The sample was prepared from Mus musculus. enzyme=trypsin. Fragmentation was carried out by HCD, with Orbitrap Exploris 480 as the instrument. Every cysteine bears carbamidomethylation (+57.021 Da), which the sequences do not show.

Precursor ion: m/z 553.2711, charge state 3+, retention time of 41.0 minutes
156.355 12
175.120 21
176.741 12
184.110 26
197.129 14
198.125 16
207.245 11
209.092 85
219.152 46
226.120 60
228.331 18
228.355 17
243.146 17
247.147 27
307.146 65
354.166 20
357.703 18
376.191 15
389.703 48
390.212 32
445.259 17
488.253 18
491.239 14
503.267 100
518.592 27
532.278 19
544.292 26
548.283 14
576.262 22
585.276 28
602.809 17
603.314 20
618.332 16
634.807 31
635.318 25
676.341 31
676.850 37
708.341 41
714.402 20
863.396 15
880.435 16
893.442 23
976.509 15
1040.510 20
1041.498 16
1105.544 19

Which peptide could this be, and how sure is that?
{"NKFVEFDM[+15.9949]KPVCK": "90%"}

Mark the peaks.
m/z 503.267: y4+
m/z 307.146: y2+
m/z 226.120: b2-NH3+
m/z 389.703: y6++
m/z 219.152: int FV-CO
m/z 708.341: y11++
m/z 390.212: b3+
m/z 634.807: y10++
m/z 676.341: b11++
m/z 585.276: y9++
m/z 247.147: int FV
m/z 893.442: y7+
m/z 576.262: y9-H2O++
m/z 603.314: y10-CH4SO++ iso1
m/z 1040.510: y8+
m/z 714.402: y6-CH4SO+
m/z 1105.544: y9-CH4SO+
m/z 357.703: y6-CH4SO++
m/z 602.809: y10-CH4SO++
m/z 243.146: b2+
m/z 880.435: b7+
m/z 618.332: b5+
m/z 376.191: int FVE
m/z 863.396: b7-NH3+
m/z 197.129: int PV

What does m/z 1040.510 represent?
The annotation at m/z 1040.510 is y8+, which stands for the last 8 residues (FDMKPVCK), charge 1+.

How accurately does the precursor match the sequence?
The calculated value is m/z 553.2741, and the resulting error is -5.4 ppm.